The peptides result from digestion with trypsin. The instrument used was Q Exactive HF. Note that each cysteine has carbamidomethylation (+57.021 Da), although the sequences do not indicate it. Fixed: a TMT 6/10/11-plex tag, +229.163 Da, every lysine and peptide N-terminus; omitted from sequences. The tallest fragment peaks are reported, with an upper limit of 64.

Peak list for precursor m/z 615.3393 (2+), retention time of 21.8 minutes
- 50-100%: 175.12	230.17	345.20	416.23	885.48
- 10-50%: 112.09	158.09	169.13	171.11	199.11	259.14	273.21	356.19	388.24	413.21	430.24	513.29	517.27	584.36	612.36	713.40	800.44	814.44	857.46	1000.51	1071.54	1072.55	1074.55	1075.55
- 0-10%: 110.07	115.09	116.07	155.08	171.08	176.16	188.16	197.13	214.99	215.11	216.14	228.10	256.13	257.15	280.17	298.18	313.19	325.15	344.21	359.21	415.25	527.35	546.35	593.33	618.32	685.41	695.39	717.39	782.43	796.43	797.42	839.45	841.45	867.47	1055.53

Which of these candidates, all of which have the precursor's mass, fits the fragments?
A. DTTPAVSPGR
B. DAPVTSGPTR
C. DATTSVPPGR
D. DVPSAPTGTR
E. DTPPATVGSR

The answer is DAPVTSGPTR, option B. Series b and y, matched ions: 4 for A, 15 for B, 9 for C, 4 for D and 3 for E.

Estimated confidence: 0.99
Peaks accounted for: imm. R-NH3 112.09, int GP 155.08, y1-NH3+ 158.09, int PV-CO 169.13, int PT-CO 171.11, y1+ 175.12, int PV 197.13, int PT 199.11, whole tag 230.17, int GPT 256.13, y5++ 259.14, int PVT-H2O 280.17, int PVT 298.18, b1+ 345.20, y3-NH3+ 356.19, a2+ 388.24, y4-NH3+ 413.21, b2+ 416.23, y4+ 430.24, b3+ 513.29, y5+ 517.27, a4+ 584.36, b4+ 612.36, y6+ 618.32, a5+ 685.41, b5-H2O+ 695.39, b5+ 713.40, y7+ 717.39, b6-H2O+ 782.43, y8-H2O+ 796.43, y8-NH3+ 797.42, b6+ 800.44, y8+ 814.44, b7-H2O+ 839.45, b7+ 857.46, y9-H2O+ 867.47, y9+ 885.48